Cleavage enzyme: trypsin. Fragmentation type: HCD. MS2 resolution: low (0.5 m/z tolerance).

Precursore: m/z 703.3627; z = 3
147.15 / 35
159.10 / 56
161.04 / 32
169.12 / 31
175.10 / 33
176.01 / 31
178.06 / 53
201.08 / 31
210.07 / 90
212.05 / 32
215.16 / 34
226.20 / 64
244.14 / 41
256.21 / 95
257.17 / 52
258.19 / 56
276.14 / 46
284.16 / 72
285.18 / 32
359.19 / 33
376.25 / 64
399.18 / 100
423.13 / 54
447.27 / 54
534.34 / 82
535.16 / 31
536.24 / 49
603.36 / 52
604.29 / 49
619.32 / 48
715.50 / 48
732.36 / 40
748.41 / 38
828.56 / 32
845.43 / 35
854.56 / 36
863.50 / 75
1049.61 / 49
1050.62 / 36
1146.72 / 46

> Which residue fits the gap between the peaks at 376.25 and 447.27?
The gap amounts to 71.02; the matching residue is alanine (A) at residue mass 71.04.

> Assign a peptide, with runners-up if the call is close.
ITLC[Carbamidomethyl]DFIVPWDTLSATQK, probability 99%

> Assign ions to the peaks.
147.15 y(1) +K; 376.25 y(3) +TQ; 447.27 y(4) +A; 534.34 y(5) +S; 748.41 y(7) +TL; 1049.61 y(9) +WD; 1146.72 y(10) +P; 215.16 b(2) +IT; 603.36 b(5) +LC[Carbamidomethyl]D; 732.36 b(6)-H2O; 863.50 y(8) or b(7); 159.10 Imm-W; 535.16 y(5) M+1; 1050.62 y(9) M+1